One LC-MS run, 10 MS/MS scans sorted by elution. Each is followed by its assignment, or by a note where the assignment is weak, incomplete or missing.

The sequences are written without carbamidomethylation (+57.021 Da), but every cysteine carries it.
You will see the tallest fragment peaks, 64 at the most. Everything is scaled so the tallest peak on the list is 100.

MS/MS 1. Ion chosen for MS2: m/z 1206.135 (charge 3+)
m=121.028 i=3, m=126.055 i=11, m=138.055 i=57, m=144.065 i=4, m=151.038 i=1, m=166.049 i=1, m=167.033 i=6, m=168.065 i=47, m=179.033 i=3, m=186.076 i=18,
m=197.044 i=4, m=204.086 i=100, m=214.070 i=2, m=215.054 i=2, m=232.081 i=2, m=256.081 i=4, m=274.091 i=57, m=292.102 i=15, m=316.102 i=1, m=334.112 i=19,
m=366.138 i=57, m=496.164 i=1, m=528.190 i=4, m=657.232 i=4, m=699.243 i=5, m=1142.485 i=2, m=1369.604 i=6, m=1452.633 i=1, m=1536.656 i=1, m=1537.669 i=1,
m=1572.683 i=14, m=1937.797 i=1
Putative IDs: none found

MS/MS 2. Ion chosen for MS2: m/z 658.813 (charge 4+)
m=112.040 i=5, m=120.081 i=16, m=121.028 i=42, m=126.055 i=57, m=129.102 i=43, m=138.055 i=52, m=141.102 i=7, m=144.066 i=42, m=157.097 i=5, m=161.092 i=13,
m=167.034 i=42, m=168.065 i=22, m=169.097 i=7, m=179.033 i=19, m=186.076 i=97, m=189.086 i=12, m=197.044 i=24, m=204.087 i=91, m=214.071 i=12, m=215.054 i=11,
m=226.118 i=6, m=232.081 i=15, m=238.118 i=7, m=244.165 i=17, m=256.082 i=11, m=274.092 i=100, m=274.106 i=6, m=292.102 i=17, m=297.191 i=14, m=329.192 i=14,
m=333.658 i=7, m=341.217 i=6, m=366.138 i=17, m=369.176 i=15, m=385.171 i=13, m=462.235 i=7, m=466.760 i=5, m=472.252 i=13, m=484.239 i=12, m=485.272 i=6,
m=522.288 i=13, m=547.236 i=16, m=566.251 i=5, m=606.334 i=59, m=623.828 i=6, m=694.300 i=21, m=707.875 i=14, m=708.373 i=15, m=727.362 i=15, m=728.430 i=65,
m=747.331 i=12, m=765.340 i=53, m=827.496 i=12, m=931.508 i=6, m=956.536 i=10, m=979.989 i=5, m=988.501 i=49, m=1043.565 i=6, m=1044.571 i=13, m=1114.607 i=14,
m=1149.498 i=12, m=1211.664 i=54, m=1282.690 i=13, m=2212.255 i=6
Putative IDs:
1. TSDKDFAPASEVPAKSTPK with O-linked sugar of composition HexNAc1Hex1NeuAc1 (+656.228 Da); the site is not settled [high]
Peak labels:
m=112.040 i=5 [unknown], m=120.081 i=16 [immonium F], m=121.028 i=42 [unknown], m=126.055 i=57 [unknown], m=129.102 i=43 [y1-H2O+], m=138.055 i=52 [HexNAc fragment oxonium], m=141.102 i=7 [AP-CO internal], m=144.066 i=42 [HexNAc fragment oxonium], m=157.097 i=5 [unknown], m=161.092 i=13 [a2+],
m=167.034 i=42 [unknown], m=168.065 i=22 [HexNAc-2H2O oxonium], m=169.097 i=7 [AP internal], m=179.033 i=19 [unknown], m=186.076 i=97 [HexNAc-H2O oxonium], m=189.086 i=12 [b2+], m=197.044 i=24 [unknown], m=204.087 i=91 [HexNAc oxonium], m=214.071 i=12 [unknown], m=215.054 i=11 [unknown],
m=226.118 i=6 [unknown], m=232.081 i=15 [unknown], m=238.118 i=7 [unknown], m=244.165 i=17 [y2+], m=256.082 i=11 [unknown], m=274.092 i=100 [NeuAc-H2O oxonium], m=274.106 i=6 [unknown], m=292.102 i=17 [NeuAc oxonium], m=297.191 i=14 [PAK internal], m=329.192 i=14 [unknown],
m=333.658 i=7 [unknown], m=341.217 i=6 [unknown], m=366.138 i=17 [HexHexNAc oxonium], m=369.176 i=15 [unknown], m=385.171 i=13 [PASE internal], m=462.235 i=7 [KDFA internal], m=466.760 i=5 [unknown], m=472.252 i=13 [unknown], m=484.239 i=12 [PASEV internal], m=485.272 i=6 [PAKST internal],
m=522.288 i=13 [y10++], m=547.236 i=16 [b5+], m=566.251 i=5 [b11-H2O++], m=606.334 i=59 [y12++], m=623.828 i=6 [unknown], m=694.300 i=21 [b6+], m=707.875 i=14 [unknown], m=708.373 i=15 [unknown], m=727.362 i=15 [unknown], m=728.430 i=65 [y7+],
m=747.331 i=12 [b7-H2O+], m=765.340 i=53 [b7+], m=827.496 i=12 [y8+], m=931.508 i=6 [unknown], m=956.536 i=10 [y9+], m=979.989 i=5 [unknown], m=988.501 i=49 [Y0++], m=1043.565 i=6 [y10+], m=1044.571 i=13 [unknown], m=1114.607 i=14 [y11+],
m=1149.498 i=12 [b11+], m=1211.664 i=54 [y12+], m=1282.690 i=13 [y13+], m=2212.255 i=6 [unknown]

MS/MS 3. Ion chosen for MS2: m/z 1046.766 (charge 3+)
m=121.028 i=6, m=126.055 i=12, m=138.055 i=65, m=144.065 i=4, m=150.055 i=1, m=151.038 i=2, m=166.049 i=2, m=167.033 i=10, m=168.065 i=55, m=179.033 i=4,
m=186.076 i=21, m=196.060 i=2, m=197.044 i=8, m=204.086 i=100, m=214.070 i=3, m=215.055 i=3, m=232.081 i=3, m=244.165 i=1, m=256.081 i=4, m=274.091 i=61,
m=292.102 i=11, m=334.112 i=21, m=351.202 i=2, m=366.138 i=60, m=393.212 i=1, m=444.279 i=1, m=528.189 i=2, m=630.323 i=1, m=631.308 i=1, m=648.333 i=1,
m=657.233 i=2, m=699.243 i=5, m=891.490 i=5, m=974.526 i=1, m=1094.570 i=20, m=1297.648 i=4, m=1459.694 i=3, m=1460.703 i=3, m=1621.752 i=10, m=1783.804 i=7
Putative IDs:
1. YAN(HexNAc5Hex4NeuAc2)VSLPK with an M+1 precursor [high]
Peak labels:
m=121.028 i=6 [unknown], m=126.055 i=12 [unknown], m=138.055 i=65 [HexNAc fragment oxonium], m=144.065 i=4 [HexNAc fragment oxonium], m=150.055 i=1 [unknown], m=151.038 i=2 [unknown], m=166.049 i=2 [unknown], m=167.033 i=10 [unknown], m=168.065 i=55 [HexNAc-2H2O oxonium], m=179.033 i=4 [unknown],
m=186.076 i=21 [HexNAc-H2O oxonium], m=196.060 i=2 [unknown], m=197.044 i=8 [unknown], m=204.086 i=100 [HexNAc oxonium], m=214.070 i=3 [unknown], m=215.055 i=3 [unknown], m=232.081 i=3 [unknown], m=244.165 i=1 [y2+], m=256.081 i=4 [unknown], m=274.091 i=61 [NeuAc-H2O oxonium],
m=292.102 i=11 [NeuAc oxonium], m=334.112 i=21 [unknown], m=351.202 i=2 [unknown], m=366.138 i=60 [HexHexNAc oxonium], m=393.212 i=1 [unknown], m=444.279 i=1 [y4+], m=528.189 i=2 [Hex2HexNAc oxonium], m=630.323 i=1 [b6-H2O+], m=631.308 i=1 [b6-NH3+], m=648.333 i=1 [b6+],
m=657.233 i=2 [HexHexNAcNeuAc oxonium], m=699.243 i=5 [unknown], m=891.490 i=5 [Y0+], m=974.526 i=1 [unknown], m=1094.570 i=20 [Y1+], m=1297.648 i=4 [Y2+], m=1459.694 i=3 [Y3+], m=1460.703 i=3 [Y3+ isotope], m=1621.752 i=10 [Y4+], m=1783.804 i=7 [Y5+]

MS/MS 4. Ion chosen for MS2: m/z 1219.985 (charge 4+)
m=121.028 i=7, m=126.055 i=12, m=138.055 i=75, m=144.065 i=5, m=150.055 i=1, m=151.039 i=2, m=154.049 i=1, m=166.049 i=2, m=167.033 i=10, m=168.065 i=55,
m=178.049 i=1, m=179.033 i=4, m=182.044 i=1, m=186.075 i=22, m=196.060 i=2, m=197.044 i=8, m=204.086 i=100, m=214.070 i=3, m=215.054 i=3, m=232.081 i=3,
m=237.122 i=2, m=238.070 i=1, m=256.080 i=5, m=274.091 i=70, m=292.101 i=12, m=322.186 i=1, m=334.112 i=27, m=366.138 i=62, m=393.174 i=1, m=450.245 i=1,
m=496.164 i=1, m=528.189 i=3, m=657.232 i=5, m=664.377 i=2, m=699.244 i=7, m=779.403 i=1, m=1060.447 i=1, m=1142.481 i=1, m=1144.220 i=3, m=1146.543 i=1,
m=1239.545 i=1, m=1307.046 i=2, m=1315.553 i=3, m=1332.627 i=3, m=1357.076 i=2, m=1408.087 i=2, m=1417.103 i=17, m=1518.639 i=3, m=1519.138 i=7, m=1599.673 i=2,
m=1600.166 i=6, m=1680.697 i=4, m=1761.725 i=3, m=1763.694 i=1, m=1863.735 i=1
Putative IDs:
1. TYQASYFYCDAN(HexNAc5Hex4NeuAc2)HTEDTIQFR with an M+1 precursor [high]
Peak labels:
m=121.028 i=7 [unknown], m=126.055 i=12 [unknown], m=138.055 i=75 [HexNAc fragment oxonium], m=144.065 i=5 [HexNAc fragment oxonium], m=150.055 i=1 [unknown], m=151.039 i=2 [unknown], m=154.049 i=1 [unknown], m=166.049 i=2 [unknown], m=167.033 i=10 [unknown], m=168.065 i=55 [HexNAc-2H2O oxonium],
m=178.049 i=1 [unknown], m=179.033 i=4 [unknown], m=182.044 i=1 [unknown], m=186.075 i=22 [HexNAc-H2O oxonium], m=196.060 i=2 [unknown], m=197.044 i=8 [unknown], m=204.086 i=100 [HexNAc oxonium], m=214.070 i=3 [unknown], m=215.054 i=3 [unknown], m=232.081 i=3 [unknown],
m=237.122 i=2 [a2+], m=238.070 i=1 [unknown], m=256.080 i=5 [unknown], m=274.091 i=70 [NeuAc-H2O oxonium], m=292.101 i=12 [NeuAc oxonium], m=322.186 i=1 [y2+], m=334.112 i=27 [unknown], m=366.138 i=62 [HexHexNAc oxonium], m=393.174 i=1 [b3+], m=450.245 i=1 [y3+],
m=496.164 i=1 [unknown], m=528.189 i=3 [Hex2HexNAc oxonium], m=657.232 i=5 [HexHexNAcNeuAc oxonium], m=664.377 i=2 [y5+], m=699.244 i=7 [unknown], m=779.403 i=1 [y6+], m=1060.447 i=1 [unknown], m=1142.481 i=1 [unknown], m=1144.220 i=3 [unknown], m=1146.543 i=1 [y9+],
m=1239.545 i=1 [unknown], m=1307.046 i=2 [unknown], m=1315.553 i=3 [Y0++], m=1332.627 i=3 [unknown], m=1357.076 i=2 [unknown], m=1408.087 i=2 [unknown], m=1417.103 i=17 [Y1++], m=1518.639 i=3 [Y2++], m=1519.138 i=7 [Y2++ isotope], m=1599.673 i=2 [Y3++],
m=1600.166 i=6 [Y3++ isotope], m=1680.697 i=4 [Y4++], m=1761.725 i=3 [Y5++], m=1763.694 i=1 [unknown], m=1863.735 i=1 [unknown]

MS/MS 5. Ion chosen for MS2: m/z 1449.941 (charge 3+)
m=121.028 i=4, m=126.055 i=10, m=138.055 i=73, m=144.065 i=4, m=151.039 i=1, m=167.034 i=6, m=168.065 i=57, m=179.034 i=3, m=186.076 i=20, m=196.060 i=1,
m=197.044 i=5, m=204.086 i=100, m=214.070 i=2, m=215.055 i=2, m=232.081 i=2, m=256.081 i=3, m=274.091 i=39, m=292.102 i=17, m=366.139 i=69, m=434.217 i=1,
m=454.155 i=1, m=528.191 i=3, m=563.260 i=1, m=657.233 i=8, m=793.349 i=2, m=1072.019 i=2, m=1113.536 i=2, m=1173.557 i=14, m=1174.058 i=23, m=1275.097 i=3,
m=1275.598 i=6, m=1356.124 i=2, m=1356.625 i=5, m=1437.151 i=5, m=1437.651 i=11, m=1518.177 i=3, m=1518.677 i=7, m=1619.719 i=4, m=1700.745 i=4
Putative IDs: unidentified

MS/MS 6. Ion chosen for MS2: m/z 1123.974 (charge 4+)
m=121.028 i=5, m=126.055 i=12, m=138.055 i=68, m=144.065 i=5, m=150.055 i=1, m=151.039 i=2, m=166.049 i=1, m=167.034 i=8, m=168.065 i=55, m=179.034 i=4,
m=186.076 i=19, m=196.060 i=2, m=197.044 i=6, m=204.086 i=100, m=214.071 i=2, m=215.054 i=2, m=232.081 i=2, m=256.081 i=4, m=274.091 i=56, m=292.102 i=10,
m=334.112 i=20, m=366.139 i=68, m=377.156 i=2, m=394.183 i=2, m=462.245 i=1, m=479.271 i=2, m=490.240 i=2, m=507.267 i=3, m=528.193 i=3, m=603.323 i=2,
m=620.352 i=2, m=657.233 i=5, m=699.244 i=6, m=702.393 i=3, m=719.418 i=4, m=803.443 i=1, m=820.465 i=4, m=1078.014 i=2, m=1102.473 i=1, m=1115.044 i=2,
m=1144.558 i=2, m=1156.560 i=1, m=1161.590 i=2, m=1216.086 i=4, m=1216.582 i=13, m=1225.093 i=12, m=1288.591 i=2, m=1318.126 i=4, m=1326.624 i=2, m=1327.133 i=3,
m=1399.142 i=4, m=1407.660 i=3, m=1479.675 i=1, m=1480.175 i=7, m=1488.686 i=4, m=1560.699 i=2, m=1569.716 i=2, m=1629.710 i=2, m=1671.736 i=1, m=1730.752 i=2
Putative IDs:
1. QGAHIIVTPEDGVYGWN(HexNAc5Hex4NeuAc2)FSR with an M+1 precursor [high]
Peak labels:
m=121.028 i=5 [unknown], m=126.055 i=12 [unknown], m=138.055 i=68 [HexNAc fragment oxonium], m=144.065 i=5 [HexNAc fragment oxonium], m=150.055 i=1 [unknown], m=151.039 i=2 [unknown], m=166.049 i=1 [unknown], m=167.034 i=8 [unknown], m=168.065 i=55 [HexNAc-2H2O oxonium], m=179.034 i=4 [unknown],
m=186.076 i=19 [HexNAc-H2O oxonium], m=196.060 i=2 [unknown], m=197.044 i=6 [unknown], m=204.086 i=100 [HexNAc oxonium], m=214.071 i=2 [unknown], m=215.054 i=2 [unknown], m=232.081 i=2 [unknown], m=256.081 i=4 [unknown], m=274.091 i=56 [NeuAc-H2O oxonium], m=292.102 i=10 [NeuAc oxonium],
m=334.112 i=20 [unknown], m=366.139 i=68 [HexHexNAc oxonium], m=377.156 i=2 [b4-NH3+], m=394.183 i=2 [b4+], m=462.245 i=1 [unknown], m=479.271 i=2 [a5+], m=490.240 i=2 [b5-NH3+], m=507.267 i=3 [b5+], m=528.193 i=3 [Hex2HexNAc oxonium], m=603.323 i=2 [b6-NH3+],
m=620.352 i=2 [b6+], m=657.233 i=5 [HexHexNAcNeuAc oxonium], m=699.244 i=6 [unknown], m=702.393 i=3 [b7-NH3+], m=719.418 i=4 [b7+], m=803.443 i=1 [b8-NH3+], m=820.465 i=4 [b8+], m=1078.014 i=2 [unknown], m=1102.473 i=1 [unknown], m=1115.044 i=2 [unknown],
m=1144.558 i=2 [b11-NH3+], m=1156.560 i=1 [unknown], m=1161.590 i=2 [b11+], m=1216.086 i=4 [unknown], m=1216.582 i=13 [unknown], m=1225.093 i=12 [Y1++], m=1288.591 i=2 [unknown], m=1318.126 i=4 [unknown], m=1326.624 i=2 [Y2++], m=1327.133 i=3 [Y2++ isotope],
m=1399.142 i=4 [unknown], m=1407.660 i=3 [Y3++], m=1479.675 i=1 [unknown], m=1480.175 i=7 [unknown], m=1488.686 i=4 [Y4++], m=1560.699 i=2 [unknown], m=1569.716 i=2 [Y5++], m=1629.710 i=2 [unknown], m=1671.736 i=1 [unknown], m=1730.752 i=2 [unknown]

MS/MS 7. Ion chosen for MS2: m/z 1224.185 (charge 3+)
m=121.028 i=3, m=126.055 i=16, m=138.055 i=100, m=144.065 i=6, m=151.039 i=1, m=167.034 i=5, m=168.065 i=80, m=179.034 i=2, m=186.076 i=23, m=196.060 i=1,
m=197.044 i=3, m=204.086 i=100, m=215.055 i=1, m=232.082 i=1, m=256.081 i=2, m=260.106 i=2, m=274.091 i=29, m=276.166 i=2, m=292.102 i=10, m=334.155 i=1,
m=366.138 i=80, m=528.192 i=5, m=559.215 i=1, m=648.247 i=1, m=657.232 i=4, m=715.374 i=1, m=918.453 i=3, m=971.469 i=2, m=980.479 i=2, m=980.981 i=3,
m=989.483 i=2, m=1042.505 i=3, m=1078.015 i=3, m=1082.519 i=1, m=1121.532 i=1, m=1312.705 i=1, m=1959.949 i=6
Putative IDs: unknown

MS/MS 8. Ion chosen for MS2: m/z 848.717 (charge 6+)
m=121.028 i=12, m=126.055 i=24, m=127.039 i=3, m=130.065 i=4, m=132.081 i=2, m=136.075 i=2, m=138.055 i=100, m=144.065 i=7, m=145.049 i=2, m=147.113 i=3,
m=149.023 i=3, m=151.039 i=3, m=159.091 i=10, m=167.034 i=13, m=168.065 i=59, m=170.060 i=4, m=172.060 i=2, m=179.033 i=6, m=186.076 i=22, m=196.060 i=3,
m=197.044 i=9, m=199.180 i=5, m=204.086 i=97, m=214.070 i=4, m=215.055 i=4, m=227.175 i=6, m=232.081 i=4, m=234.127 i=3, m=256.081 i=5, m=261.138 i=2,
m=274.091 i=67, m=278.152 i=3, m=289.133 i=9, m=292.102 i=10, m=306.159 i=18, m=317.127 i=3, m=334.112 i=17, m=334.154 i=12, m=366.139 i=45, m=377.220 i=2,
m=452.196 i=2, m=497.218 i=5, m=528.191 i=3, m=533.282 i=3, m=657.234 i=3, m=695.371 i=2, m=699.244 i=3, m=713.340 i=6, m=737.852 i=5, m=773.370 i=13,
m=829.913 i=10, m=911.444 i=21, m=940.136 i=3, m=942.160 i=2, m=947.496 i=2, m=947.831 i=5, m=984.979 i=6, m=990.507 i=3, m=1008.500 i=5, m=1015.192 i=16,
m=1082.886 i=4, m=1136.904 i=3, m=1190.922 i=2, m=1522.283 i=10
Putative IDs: no peptide assigned

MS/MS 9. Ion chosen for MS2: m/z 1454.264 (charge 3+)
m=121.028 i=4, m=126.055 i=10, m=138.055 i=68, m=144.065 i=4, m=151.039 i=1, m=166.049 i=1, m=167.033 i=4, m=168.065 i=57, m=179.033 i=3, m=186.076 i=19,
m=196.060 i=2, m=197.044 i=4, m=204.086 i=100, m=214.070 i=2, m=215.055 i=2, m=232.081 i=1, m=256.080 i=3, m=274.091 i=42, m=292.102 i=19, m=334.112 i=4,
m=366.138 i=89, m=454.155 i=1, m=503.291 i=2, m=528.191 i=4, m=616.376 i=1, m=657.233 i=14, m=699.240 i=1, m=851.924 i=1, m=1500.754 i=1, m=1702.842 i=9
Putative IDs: unknown

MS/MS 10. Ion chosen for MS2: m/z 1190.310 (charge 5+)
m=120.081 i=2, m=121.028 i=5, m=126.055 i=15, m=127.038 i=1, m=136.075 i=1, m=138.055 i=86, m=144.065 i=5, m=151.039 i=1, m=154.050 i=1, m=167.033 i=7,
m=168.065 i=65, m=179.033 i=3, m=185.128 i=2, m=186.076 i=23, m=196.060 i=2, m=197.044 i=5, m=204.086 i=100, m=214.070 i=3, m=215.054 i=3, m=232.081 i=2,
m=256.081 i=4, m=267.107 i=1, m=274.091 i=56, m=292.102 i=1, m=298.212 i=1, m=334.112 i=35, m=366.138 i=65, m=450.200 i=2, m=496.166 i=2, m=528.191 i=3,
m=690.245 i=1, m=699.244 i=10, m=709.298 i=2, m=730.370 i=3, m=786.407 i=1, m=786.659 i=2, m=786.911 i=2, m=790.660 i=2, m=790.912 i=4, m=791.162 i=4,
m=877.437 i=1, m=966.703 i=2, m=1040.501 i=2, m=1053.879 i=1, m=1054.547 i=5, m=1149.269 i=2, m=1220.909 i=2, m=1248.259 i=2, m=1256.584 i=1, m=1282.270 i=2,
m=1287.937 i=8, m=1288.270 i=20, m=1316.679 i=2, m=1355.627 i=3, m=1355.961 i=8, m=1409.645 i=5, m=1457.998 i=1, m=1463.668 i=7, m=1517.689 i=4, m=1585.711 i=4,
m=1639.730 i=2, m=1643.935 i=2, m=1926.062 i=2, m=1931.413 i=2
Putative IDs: unknown

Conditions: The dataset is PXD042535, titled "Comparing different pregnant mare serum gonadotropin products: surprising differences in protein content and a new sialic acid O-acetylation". The sample analysed here came from Equus caballus. Sample details: material: pregnant mare serum gonadotropin product; product: company D. Digestion enzyme: trypsin. MS/MS acquired on Q Exactive.